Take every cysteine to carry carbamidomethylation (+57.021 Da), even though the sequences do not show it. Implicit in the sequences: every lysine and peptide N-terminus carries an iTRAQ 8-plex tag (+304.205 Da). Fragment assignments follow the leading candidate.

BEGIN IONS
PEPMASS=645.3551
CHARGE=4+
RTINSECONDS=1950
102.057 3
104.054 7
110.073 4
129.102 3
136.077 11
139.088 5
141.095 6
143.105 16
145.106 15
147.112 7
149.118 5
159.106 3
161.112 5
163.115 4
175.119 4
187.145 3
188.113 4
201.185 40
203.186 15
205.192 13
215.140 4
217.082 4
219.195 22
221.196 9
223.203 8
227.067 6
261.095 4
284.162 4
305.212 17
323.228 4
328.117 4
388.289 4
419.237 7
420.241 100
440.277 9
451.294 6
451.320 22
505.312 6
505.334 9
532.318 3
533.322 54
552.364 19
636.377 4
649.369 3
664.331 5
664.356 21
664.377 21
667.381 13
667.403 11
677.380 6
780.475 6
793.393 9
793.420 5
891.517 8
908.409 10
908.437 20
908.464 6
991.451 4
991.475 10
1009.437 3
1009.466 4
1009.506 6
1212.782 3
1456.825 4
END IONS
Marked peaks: 451.320 (y1 +K); 552.364 (y2 +T); 667.403 (y3 +D); 780.475 (y4 +L); 1212.782 (y5 +K); 1456.825 (y7 +ED); 420.241 (b1 +D); 533.322 (b2 +I); 664.356 (b3 +M); 793.420 (b4 +E); 908.437 (b5 +D); 1009.466 (b6 +T); 649.369 (y3-H2O); 991.475 (b6-H2O); 505.334 (a2); 636.377 (a3); 187.145 (TI-CO internal); 215.140 (TI internal); 217.082 (DT internal); 677.380 (EDK internal); 104.054 (immonium M); 305.212 (tag ion)
Likeliest peptide: DIMEDTIEDKLDTK
Estimated confidence: secure
Runners-up: nothing close
Modified residues: only the fixed ones; Molecular formula: C90[13C]21H188N25[15N]3O38S; Calculated mass: 2577.3976 Da; Backbone bonds with an ion: 12 of 13; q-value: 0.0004; Organism: Felis catus; Neutral mass: 2577.391 Da

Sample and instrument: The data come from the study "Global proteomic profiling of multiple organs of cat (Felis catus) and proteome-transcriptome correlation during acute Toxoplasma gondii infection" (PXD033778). The sample is from Felis catus. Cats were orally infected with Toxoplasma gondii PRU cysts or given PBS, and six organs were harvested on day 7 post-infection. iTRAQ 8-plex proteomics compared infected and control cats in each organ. Sample details: time: 7 days post-infection. Protein digestion was performed with trypsin. Measurements were performed with TripleTOF 5600 as the instrument.